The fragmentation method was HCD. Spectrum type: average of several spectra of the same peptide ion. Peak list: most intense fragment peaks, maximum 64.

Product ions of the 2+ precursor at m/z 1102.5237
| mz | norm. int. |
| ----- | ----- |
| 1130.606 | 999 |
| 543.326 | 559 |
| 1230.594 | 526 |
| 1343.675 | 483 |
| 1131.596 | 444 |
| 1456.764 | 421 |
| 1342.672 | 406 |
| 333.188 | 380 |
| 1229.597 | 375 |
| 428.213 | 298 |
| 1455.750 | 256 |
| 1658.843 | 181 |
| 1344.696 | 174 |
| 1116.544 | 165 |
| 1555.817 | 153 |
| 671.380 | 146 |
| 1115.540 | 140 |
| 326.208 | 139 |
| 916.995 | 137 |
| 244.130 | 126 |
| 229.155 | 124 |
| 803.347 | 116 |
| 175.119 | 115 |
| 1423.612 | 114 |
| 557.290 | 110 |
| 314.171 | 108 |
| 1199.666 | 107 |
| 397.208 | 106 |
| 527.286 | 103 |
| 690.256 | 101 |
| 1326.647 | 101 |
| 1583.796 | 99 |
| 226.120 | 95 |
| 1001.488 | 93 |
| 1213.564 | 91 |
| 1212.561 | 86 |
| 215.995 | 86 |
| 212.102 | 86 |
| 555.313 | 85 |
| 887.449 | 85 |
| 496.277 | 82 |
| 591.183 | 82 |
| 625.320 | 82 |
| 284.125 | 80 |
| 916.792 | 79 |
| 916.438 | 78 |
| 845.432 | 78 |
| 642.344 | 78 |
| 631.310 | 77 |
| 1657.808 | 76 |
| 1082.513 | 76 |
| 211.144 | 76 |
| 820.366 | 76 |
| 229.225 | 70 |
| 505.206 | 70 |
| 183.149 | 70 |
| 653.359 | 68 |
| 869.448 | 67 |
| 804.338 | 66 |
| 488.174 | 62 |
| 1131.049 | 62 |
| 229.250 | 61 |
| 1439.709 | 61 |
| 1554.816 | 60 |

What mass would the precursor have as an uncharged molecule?
First m/z − 1.00728, then × 2: 2203.033 Da.

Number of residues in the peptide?
The peptide is 20 residues long.

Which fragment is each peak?
y1 175.12
y3 333.19
b5-NH3 488.17
b5 505.21
y5 543.33
y6-H2O 653.36
y6 671.38
y8-H2O 869.45
y8 887.45
y9 1001.49
y10 1115.54
y10 M+1 1116.54
y11-NH3 1212.56
y11-NH3 M+1 1213.56
y11 1229.60
y11 M+1 1230.59
y12 1342.67
y12 M+1 1343.68
y12 M+2 1344.70
y13 1455.75
y13 M+1 1456.76
y14 1554.82

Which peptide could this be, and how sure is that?
FDGNAC[+42.0106]VLLNNNSEQPIGTR - near certain, 99%

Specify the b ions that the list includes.
b5.

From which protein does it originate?
Large ribosomal subunit protein uL14 (rplN, P0ADY3), residues 79 to 98.

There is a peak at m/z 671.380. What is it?
m/z 671.380 is identified as y6, representing the last 6 residues (QPIGTR), charge 1+.

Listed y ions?
y1, y3, y5, y6, y8, y9, y10, y11, y12, y13 and y14.